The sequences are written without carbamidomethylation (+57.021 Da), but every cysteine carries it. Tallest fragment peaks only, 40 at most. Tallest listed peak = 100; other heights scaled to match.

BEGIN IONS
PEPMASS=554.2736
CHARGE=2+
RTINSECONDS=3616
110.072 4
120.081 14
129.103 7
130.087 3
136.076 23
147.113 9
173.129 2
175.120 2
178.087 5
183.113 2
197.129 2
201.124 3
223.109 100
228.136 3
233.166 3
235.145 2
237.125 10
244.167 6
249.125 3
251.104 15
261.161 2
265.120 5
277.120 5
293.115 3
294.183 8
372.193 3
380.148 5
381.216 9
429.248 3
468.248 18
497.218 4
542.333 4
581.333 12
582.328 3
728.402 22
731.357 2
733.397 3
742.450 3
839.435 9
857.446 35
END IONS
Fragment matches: y1 at 147.113 | y2 at 294.183 | y3 at 381.216 | y4 at 468.248 | y5 at 581.333 | y6 at 728.402 | y7 at 857.446 | b2 at 251.104 | b3 at 380.148 | y1-H2O at 129.103 | y1-NH3 at 130.087 | y7-H2O at 839.435 | a2 at 223.109 | int(LS-CO) at 173.129 | int(LS-H2O) at 183.113 | int(LS) at 201.124 | int(FL-CO) at 233.166 | int(EF-CO) at 249.125 | int(FL) at 261.161 | int(YE-CO) at 265.120 | int(EF) at 277.120 | int(YE) at 293.115 | imm. F at 120.081 | imm. Y at 136.076
Assignment: SYEFLSSFK (confident)
Elemental formula: C53H74N10O16
Explained intensity: 84%
Bond coverage: 7 of 8
Taxon: Zalophus californianus
Measured neutral mass: 1106.533 Da

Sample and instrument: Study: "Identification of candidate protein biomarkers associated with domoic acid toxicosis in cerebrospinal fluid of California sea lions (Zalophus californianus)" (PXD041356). The analysed material came from Zalophus californianus. Recorded for this sample: material: cerebrospinal fluid; setting: stranded animals in rehabilitation, collected post-mortem. The peptides come from proteins digested with trypsin. The experiment used Orbitrap Fusion Lumos as its mass spectrometer.